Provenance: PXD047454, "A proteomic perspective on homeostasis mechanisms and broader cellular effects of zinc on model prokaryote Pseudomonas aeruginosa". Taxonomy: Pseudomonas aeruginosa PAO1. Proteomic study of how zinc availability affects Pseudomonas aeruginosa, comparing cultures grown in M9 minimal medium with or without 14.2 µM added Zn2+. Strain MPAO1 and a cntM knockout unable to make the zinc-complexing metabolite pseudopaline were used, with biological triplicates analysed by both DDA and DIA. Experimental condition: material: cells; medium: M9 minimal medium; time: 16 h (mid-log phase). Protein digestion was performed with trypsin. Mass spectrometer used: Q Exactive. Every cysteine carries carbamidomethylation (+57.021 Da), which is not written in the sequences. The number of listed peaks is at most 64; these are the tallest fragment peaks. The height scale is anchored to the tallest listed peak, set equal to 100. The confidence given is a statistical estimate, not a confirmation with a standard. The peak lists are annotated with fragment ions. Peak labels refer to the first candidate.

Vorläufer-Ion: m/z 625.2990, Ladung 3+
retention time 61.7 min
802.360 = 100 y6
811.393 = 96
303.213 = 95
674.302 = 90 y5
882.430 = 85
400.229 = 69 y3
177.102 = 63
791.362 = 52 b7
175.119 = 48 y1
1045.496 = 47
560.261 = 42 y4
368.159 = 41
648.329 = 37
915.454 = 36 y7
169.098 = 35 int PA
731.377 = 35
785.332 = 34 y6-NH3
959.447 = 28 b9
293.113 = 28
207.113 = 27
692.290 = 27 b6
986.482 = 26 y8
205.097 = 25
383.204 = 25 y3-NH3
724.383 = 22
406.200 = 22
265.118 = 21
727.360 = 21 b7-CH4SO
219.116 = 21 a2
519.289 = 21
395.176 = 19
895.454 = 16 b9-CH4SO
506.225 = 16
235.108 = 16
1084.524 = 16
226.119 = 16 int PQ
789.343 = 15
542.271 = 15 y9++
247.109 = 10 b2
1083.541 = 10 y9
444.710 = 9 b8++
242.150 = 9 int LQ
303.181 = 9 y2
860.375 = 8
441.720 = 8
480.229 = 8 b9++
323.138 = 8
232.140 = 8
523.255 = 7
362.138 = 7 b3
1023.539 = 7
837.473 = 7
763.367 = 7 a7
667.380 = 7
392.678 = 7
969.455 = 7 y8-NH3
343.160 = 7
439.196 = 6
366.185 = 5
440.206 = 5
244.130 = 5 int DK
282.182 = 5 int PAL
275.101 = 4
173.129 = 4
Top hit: M[Oxidation]VDKSDVPALQNCPQR, 99%
Chemical formula: C76H128N24O27S2 | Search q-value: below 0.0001 | Protein match: Small ribosomal subunit protein uS12 (rpsL, Q9HWD0) | Species: Pseudomonas aeruginosa | Measured neutral mass: 1872.875 Da | Residues the ladder does not order: M1-V2, K4-D6